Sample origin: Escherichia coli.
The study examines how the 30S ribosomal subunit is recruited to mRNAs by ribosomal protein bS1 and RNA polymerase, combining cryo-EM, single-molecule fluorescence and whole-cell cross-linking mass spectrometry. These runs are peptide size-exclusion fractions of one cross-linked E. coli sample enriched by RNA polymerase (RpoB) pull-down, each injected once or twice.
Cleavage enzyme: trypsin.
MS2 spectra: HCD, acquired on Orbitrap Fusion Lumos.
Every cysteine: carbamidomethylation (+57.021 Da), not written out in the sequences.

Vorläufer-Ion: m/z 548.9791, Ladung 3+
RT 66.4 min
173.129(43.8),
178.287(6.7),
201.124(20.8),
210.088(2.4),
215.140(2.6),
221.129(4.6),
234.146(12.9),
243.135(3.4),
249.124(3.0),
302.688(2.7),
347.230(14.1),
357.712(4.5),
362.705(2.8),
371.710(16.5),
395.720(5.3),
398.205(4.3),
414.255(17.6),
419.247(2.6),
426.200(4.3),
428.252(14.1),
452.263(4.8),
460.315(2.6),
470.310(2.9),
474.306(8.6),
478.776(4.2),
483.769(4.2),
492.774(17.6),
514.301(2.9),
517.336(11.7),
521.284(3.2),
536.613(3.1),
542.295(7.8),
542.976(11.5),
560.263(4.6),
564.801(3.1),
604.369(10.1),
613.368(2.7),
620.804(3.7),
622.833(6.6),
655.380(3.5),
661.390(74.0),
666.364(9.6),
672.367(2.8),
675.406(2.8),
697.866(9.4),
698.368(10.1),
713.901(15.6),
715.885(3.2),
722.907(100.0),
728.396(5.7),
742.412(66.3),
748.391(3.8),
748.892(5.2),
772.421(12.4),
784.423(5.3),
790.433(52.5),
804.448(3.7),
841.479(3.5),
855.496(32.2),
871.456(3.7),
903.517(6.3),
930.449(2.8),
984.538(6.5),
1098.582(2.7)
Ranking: {"SLLRE[Methyl]EIEGSGILSK": 0.80, "SLLREE[Methyl]IEGSGILSK": 0.05, "something else": 0.15}
The doubt is over which residue is modified.
Source protein: DNA-directed RNA polymerase subunit beta (rpoB, P0A8V4); Observed mass: 1643.915 Da
Peak annotations for the first candidate:
  173.129 a2
  201.124 b2
  215.140 int EI-CO
  234.146 y2
  243.135 int EI
  302.688 y6²⁺
  347.230 y3
  362.705 b6-H2O²⁺
  371.710 b6²⁺
  395.720 y8²⁺
  419.247 b7-H2O²⁺
  428.252 b7²⁺
  452.263 y9²⁺
  460.315 y4
  470.310 b4
  483.769 b8-H2O²⁺
  492.774 b8²⁺
  517.336 y5
  521.284 b9²⁺
  542.295 int LRE[Methyl]E
  542.976 p-H2O³⁺
  564.801 b10²⁺
  604.369 y6
  613.368 b5
  661.390 y7
  666.364 y12²⁺
  713.901 y13-H2O²⁺
  722.907 y13²⁺
  742.412 b6
  772.421 y8-H2O
  790.433 y8
  855.496 b7
  903.517 y9
  984.538 b8